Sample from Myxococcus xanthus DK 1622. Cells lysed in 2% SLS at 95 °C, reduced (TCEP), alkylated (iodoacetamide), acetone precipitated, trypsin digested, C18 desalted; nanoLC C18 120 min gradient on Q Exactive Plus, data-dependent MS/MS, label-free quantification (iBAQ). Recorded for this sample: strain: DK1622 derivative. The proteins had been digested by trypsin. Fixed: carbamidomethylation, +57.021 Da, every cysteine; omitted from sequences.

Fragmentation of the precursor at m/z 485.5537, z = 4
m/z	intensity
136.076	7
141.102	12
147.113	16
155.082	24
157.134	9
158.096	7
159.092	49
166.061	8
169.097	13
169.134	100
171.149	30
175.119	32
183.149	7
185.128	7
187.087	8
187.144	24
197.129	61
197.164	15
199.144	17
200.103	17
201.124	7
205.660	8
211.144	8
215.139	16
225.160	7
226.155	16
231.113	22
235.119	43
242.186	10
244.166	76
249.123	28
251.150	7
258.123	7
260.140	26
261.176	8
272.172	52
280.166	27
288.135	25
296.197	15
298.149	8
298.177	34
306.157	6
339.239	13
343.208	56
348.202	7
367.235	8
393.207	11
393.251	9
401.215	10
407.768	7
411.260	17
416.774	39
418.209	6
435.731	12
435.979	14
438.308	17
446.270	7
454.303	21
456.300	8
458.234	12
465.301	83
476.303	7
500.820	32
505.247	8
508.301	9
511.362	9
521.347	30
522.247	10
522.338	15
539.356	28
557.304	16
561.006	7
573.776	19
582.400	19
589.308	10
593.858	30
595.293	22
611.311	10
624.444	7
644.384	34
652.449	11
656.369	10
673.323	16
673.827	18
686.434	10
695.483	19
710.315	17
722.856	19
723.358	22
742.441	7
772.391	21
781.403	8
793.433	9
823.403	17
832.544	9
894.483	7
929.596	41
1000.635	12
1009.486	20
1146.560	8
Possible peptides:
1. KLPVTLTWAPHIKPLPK (99%)
Molecular formula: C95H155N23O20
Theoretical neutral mass: 1938.1819 Da
Precursor error: +2.0 ppm
Bonds covered: 14 of 16
Source protein: N-succinylornithine carbamoyltransferase (argF, Q1D265)
Taxon: Myxococcus xanthus
Precursor neutral mass: 1938.186 Da
Ions assigned: y8²⁺ (465.301), y2 (244.166), immonium W (159.092), y8 (929.596), y7²⁺ (416.774), y11²⁺ (644.384), internal PVT (298.177), y9²⁺ (500.820), y10²⁺ (593.858), b5-H2O (521.347), b5 (539.356), internal PVT-H2O (280.166), y4 (454.303), y5 (582.400), y6 (695.483), b4 (438.308), internal LPVT (411.260), y1 (147.113), y2-H2O (226.155), b3 (339.239), y9 (1000.635), internal PHIKPL (686.434), b2 (242.186), y7 (832.544), a5 (511.362), b4-NH3²⁺ (211.144), b5-H2O²⁺ (261.176), internal PHI (348.202), y13-H2O²⁺ (742.441), b2-NH3 (225.160), internal APH (306.157)